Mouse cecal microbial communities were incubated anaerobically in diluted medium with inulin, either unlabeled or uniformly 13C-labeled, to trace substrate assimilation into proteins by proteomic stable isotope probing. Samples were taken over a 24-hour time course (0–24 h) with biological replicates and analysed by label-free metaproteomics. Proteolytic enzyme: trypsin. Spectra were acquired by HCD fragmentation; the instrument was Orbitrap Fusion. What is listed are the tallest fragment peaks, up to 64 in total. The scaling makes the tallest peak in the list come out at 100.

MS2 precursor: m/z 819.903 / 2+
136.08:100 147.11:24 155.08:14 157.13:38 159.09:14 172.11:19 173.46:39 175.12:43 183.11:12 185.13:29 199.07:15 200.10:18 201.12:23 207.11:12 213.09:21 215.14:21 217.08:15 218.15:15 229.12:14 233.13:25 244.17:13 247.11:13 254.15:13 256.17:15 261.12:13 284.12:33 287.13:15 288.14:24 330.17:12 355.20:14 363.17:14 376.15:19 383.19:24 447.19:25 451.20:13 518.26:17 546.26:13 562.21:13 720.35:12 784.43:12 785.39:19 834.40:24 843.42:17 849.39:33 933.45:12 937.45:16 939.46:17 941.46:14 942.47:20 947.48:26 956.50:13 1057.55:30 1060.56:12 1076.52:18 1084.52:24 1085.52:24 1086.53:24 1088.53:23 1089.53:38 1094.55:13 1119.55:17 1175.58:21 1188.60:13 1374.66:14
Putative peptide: QAYTDLINSEATNAK
P(correct): 0.99
Intensity explained: 28%; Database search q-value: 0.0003; Precursor neutral mass: 1637.791 Da; Order taken from the database: Q1-A2, S9-N13
Matched peaks: immonium Y = 136.08 | y1 = 147.11 | a2 = 172.11 | b2 = 200.10 | y2-NH3 = 201.12 | y2 = 218.15 | int ATN = 287.13 | int TDL = 330.17 | b3 = 363.17 | b4-NH3 = 447.19 | b5-NH3 = 562.21 | y7 = 720.35 | y8 = 834.40 | y9 = 947.48 | y10 = 1060.56 | y11 = 1175.58